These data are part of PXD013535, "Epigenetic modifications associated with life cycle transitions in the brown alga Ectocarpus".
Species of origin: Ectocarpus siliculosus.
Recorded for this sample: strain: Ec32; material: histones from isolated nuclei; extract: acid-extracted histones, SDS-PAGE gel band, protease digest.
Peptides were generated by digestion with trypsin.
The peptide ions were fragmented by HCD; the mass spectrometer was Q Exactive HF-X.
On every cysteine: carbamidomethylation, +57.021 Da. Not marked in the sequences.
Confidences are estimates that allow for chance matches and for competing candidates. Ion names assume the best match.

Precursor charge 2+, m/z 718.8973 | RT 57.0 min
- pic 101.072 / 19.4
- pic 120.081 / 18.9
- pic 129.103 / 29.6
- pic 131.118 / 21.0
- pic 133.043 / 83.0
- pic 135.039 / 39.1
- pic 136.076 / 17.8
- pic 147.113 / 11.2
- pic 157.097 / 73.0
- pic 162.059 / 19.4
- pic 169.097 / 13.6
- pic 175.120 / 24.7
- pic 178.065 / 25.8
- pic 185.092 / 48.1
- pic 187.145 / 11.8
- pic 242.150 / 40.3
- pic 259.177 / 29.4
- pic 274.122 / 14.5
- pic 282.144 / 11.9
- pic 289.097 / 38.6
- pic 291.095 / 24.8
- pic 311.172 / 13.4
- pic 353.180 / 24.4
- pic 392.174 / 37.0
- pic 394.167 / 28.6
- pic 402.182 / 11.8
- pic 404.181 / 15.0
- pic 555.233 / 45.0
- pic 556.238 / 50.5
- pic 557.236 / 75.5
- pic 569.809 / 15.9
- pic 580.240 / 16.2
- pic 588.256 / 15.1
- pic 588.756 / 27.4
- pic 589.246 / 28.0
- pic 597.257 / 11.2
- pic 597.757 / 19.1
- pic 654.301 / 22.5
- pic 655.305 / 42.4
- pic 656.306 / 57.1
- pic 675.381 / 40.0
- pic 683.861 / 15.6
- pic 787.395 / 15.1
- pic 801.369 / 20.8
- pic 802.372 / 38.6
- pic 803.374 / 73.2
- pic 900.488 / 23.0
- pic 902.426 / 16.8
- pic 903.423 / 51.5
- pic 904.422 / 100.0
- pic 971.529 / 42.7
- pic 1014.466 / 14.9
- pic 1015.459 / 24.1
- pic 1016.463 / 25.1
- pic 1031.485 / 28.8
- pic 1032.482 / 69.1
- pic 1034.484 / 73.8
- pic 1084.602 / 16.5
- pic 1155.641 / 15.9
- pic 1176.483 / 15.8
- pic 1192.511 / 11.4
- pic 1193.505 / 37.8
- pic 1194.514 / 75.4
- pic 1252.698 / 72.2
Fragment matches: 101.072: immonium Q | 157.097: a2 | 175.120: y1 | 185.092: b2 | 282.144: b3 | 353.180: b4 | 569.809: y10-17^2 | 675.381: y12^2 | 787.395: y6 | 900.488: y7 | 971.529: y8 | 1084.602: y9 | 1155.641: y10 | 1252.698: y11
Proposed sequence: SPPALALEQQINR 0.99
Modifications: none
Bond coverage: 8 of 12
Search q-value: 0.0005
Source protein: Photosystem I reaction center subunit III (psaF, D1J7A8)
Residues: 92-104
Peptide ends: one end was not made by the enzyme
Residues whose order the peaks leave open: E8-N12